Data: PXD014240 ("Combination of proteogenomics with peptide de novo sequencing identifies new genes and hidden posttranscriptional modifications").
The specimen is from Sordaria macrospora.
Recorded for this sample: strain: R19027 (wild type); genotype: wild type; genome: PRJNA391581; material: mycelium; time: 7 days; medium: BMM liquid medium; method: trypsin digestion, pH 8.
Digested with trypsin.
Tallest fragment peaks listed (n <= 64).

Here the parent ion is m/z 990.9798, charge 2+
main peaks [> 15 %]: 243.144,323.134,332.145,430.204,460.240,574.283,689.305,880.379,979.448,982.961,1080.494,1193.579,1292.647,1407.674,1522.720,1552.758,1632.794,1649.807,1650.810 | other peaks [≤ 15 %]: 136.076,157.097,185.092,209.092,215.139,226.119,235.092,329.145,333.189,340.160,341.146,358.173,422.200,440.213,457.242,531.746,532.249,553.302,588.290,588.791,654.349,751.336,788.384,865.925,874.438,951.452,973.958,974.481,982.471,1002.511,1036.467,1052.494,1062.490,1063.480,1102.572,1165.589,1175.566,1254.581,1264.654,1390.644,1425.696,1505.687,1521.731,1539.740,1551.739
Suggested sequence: RTGN[Deamidated]SSFEVTLVDNKPSE
Confidence: 98%
Mods: deamidation on N4
Chemical formula: C83H133N23O33
Calculated monoisotopic mass: 1979.9436 Da
Precursor error: +0.7 ppm
Matched intensity: 73%
Protein match: APP protein (app, Q50JB7)
Location: 191-208
Organism: Sordaria macrospora
Observed mass: 1979.945 Da
Peak assignments: internal PS-CO at 157.097 | internal PS at 185.092 | internal TL at 215.139 | y2 at 235.092 | internal NK at 243.144 | internal VDN at 329.145 | y3 at 332.145 | internal DNK at 358.173 | b4 at 430.204 | internal VDNK at 457.242 | y4 at 460.240 | b10-H2O++ at 531.746 | y5 at 574.283 | b11-H2O++ at 588.290 | y6 at 689.305 | b7 at 751.336 | y7 at 788.384 | b8 at 880.379 | a9 at 951.452 | b9 at 979.448 | precursor-NH3++ at 982.471 | y9 at 1002.511 | a10 at 1052.494 | b10-H2O at 1062.490 | b10 at 1080.494 | a11 at 1165.589 | b11-H2O at 1175.566 | b11 at 1193.579 | a12 at 1264.654 | b12 at 1292.647 | b13-NH3 at 1390.644 | b13 at 1407.674 | y14 at 1551.739 | b15-NH3 at 1632.794 | b15 at 1649.807 | b15 isotope at 1650.810